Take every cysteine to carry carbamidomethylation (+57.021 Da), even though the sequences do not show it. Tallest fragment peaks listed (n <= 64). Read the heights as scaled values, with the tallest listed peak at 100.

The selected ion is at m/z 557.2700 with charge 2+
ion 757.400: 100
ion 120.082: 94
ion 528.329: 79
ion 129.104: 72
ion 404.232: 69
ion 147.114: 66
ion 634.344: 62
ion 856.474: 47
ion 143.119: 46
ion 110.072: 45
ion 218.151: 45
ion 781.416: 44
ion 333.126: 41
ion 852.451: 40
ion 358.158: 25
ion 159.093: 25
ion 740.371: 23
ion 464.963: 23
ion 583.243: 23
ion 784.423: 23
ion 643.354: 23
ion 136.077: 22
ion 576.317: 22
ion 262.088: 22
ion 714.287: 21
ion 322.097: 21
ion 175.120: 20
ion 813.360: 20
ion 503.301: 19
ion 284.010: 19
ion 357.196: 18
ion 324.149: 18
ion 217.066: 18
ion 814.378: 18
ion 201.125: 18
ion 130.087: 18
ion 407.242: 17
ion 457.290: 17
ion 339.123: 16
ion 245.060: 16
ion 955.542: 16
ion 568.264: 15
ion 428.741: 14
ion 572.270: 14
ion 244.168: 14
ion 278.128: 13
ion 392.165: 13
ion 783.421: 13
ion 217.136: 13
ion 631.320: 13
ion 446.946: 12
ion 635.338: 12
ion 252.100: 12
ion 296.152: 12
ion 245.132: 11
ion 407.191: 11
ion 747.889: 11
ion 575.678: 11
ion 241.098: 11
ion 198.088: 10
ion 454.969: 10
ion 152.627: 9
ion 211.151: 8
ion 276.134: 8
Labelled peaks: 147.114 (y(1) +K), 218.151 (y(2) +A), 404.232 (y(3) +W), 503.301 (y(4) +V), 634.344 (y(5) +M), 781.416 (y(6) +F), 852.451 (y(7) +A), 262.088 (b(2) +M(ox)N), 333.126 (b(3) +A), 129.104 (y(1)-18), 130.087 (y(1)-17), 201.125 (y(2)-17), 198.088 (b(2)-64), 245.060 (b(2)-17), 357.196 (internal-VWA), 120.082 (Imm-F), 159.093 (Imm-W)
Peptide: M(ox)NAFMVWAK, firm, 99%
PTMs: oxidation on M1
Precursor mass error: +9.6 ppm
Matched intensity: 41%
Residues the ladder does not order: M1-N2

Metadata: This sample is of Homo sapiens origin. Fragmentation: HCD.